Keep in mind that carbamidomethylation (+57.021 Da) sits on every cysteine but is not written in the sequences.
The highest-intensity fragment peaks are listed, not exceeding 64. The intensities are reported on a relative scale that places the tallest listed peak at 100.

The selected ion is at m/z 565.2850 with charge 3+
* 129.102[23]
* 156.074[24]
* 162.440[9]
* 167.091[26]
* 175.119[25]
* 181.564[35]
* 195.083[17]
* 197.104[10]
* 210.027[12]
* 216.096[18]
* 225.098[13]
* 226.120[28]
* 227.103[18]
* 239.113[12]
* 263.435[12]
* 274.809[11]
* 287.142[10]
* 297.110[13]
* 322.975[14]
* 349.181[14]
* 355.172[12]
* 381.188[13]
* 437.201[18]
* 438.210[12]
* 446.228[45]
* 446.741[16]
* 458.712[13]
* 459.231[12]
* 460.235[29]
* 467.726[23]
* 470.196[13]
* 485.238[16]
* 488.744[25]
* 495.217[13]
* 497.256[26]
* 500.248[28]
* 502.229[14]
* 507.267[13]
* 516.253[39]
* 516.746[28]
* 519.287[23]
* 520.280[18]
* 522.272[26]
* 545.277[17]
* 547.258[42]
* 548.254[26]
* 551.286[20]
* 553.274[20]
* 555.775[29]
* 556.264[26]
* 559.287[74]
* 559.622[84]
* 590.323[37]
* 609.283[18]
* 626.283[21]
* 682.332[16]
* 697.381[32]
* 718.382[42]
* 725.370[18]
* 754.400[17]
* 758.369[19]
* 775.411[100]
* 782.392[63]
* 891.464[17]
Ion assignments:
  775.411 y(8)
  559.622 prec-NH3+++
  559.287 prec-H2O+++
  782.392 b(8)
  718.382 y(7)
  590.323 y(6)
  460.235 b(9)++
  175.119 y(1)
  488.744 b(10)++
  519.287 y(5)
  758.369 y(8)-NH3
  725.370 b(7)
  754.400 a(8)
  485.238 y(10)++
  682.332 y(14)++
  507.267 y(15)+++
Putative peptide: SSRHSGIGHGQASSAVR
Confidence: 99%
Elemental formula: C67H112N28O24
Theoretical neutral mass: 1692.8404 Da
Precursor error: -4.3 ppm
Intensity explained: 39%
Backbone bonds with an ion: 9 of 16
Protein match: Filaggrin (FLG, P20930)
Measured neutral mass: 1692.833 Da
Residues the ladder does not order: H4-I7, S13-V16

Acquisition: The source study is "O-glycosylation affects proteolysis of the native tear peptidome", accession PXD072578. The sample was taken from Homo sapiens. Recorded for this sample: material: tear fluid; extract: endogenous peptides (10 kDa filtrate). The workflow contained no protease digestion step. Spectra from Orbitrap Eclipse, fragmentation method HCD.